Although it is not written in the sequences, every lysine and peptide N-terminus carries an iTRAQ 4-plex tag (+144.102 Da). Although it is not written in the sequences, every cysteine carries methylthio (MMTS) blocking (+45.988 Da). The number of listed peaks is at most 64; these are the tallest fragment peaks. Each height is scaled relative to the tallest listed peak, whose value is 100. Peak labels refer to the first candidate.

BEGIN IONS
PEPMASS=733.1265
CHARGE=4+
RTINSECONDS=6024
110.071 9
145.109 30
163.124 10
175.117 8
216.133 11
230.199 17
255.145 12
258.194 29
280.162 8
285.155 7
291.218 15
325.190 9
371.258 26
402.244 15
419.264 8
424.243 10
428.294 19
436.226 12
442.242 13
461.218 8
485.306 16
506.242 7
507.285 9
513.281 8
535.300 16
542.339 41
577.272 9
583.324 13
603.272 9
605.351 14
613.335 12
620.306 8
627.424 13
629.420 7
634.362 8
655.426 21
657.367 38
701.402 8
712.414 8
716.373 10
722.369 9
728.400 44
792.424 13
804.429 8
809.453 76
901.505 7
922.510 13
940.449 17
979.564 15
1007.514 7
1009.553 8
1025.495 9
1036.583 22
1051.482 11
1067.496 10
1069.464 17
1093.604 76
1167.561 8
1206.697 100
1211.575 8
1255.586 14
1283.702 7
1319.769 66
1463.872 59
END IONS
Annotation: 145.109 -> intact tag; 535.300 -> b4+; 583.324 -> y5+; 255.145 -> y2-NH3+; 436.226 -> b3+; 1025.495 -> b8+; 110.071 -> H immonium; 1211.575 -> b10+; 634.362 -> b5+; 419.264 -> y6-H2O++; 175.117 -> y1+; 1007.514 -> b8-H2O+; 1283.702 -> y10+
Candidate: AYGVVEFDADHQAVGLEEKPDVPR
Assignment confidence: 90%
Mods: only the fixed ones | Chemical formula: C125[13C]6H201N33[15N]2O41 | Share of listed intensity explained: 13% | Bonds covered: 8 of 23 | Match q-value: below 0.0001 | Protein: Glucose-1-phosphate thymidylyltransferase (rfbA, A0A2W1K1N4) | Position in protein: 144-167 | Protein's organism: Acidithiobacillus ferrooxidans | Measured neutral mass: 2928.477 Da | Residues whose order the peaks leave open: A1-G3, E6-D8, A9-D10, H11-V14, G15-K19, P20-P23

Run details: Species of origin: Acidithiobacillus ferrooxidans ATCC 53993. Cells washed, sonicated; proteins precipitated, reduced (TCEP), alkylated (MMTS), trypsin-digested, iTRAQ 4-plex labelled (114 control, 115 adapted 100 mM CdSO4, 116 75 mM CdSO4 shock), pooled; nanoLC C18 250 min gradient, TripleTOF 5600 IDA. Sample conditions: strain: ATCC 53993; material: cells; itraq mix: control (114), adapted to 100 mM CdSO4 (115), 60 min shock in 75 mM CdSO4 (116). The proteins underwent trypsin digestion. Instrument: TripleTOF 5600.